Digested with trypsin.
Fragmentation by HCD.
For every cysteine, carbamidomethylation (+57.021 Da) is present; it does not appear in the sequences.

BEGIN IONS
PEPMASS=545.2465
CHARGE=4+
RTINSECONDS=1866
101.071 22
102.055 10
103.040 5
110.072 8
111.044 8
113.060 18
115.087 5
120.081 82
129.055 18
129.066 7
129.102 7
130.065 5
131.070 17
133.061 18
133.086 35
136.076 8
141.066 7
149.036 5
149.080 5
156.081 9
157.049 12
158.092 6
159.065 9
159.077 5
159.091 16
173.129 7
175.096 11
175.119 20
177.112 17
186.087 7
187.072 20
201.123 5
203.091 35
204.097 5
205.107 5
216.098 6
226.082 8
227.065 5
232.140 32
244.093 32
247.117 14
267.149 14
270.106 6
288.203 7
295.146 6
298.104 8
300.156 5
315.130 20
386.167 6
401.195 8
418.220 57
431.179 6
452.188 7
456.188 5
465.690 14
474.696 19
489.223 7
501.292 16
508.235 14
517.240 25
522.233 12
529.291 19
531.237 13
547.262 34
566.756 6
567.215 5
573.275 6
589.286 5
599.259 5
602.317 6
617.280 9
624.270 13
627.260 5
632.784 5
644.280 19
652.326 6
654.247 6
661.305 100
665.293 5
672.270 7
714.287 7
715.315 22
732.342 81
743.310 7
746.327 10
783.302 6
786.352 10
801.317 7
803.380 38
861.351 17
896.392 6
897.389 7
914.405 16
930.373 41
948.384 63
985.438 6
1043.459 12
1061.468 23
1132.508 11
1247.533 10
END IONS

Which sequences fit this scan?
FFGHGAEDSLADQAANEWGR 0.99

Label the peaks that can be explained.
175.119 (y1+), 232.140 (y2+), 418.220 (y3+), 547.262 (y4+), 661.305 (y5+), 732.342 (y6+), 803.380 (y7+), 295.146 (b2+), 489.223 (b4+), 617.280 (b6+), 746.327 (b7+), 861.351 (b8+), 431.179 (b8++), 948.384 (b9+), 474.696 (b9++), 1061.468 (b10+), 531.237 (b10++), 1132.508 (b11+), 566.756 (b11++), 1247.533 (b12+), 624.270 (b12++), 158.092 (y1-NH3+), 401.195 (y3-NH3+), 644.280 (y5-NH3+), 715.315 (y6-NH3+), 786.352 (y7-NH3+), 914.405 (y8-NH3+), 930.373 (b9-H2O+), 465.690 (b9-H2O++), 1043.459 (b10-H2O+), 522.233 (b10-H2O++), 267.149 (a2+), 589.286 (a6+), 129.066 (int. GA), 159.077 (int. AD-CO), 173.129 (int. SL-CO), 186.087 (int. AN), 187.072 (int. AD), 201.123 (int. SL), 216.098 (int. DQ-CO), 244.093 (int. DQ), 300.156 (int. LAD), 315.130 (int. ADQ), 386.167 (int. ADQA), 101.071 (immonium Q), 102.055 (immonium E), 110.072 (immonium H), 120.081 (immonium F), 159.091 (immonium W)

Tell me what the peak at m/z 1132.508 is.
The peak at m/z 1132.508 belongs to b11+, i.e. the first 11 residues (FFGHGAEDSLA), charge 1+.

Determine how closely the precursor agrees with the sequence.
The computed m/z is 545.2463; the error is therefore +0.3 ppm.